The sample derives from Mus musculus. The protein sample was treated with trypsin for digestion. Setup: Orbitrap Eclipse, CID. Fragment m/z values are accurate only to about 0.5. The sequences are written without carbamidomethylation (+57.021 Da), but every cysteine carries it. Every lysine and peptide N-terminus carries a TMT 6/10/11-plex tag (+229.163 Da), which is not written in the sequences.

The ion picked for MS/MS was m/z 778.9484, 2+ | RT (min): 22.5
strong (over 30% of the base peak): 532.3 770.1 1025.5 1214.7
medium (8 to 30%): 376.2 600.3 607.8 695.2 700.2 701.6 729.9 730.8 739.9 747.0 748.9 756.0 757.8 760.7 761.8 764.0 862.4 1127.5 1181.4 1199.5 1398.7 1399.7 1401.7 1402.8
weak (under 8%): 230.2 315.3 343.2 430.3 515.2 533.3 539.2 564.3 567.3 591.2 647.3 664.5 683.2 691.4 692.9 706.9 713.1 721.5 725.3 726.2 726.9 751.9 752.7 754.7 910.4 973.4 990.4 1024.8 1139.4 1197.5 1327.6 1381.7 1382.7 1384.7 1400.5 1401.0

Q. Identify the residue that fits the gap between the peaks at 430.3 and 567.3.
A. The gap equals 137.0 and corresponds to histidine (H), which has a residue mass of 137.1.

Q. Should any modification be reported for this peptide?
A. No, there is none to report.

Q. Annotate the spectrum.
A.
315.3,a1
343.2,b1
376.2,y1
430.3,b2
515.2,y2-NH3
532.3,y2
533.3,y2 iso1
539.2,a3
564.3,y7²⁺
567.3,b3
607.8,y8²⁺
647.3,y3
695.2,b4
770.1,precursor-H2O²⁺
862.4,y5
910.4,b6
973.4,y6-NH3
990.4,y6
1025.5,b7
1127.5,y7
1181.4,b8
1197.5,y8-NH3
1214.7,y8

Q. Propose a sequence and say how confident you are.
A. ISHQSQDRK (99%)

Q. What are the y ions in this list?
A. y1, y2, y3, y5, y6, y7 and y8.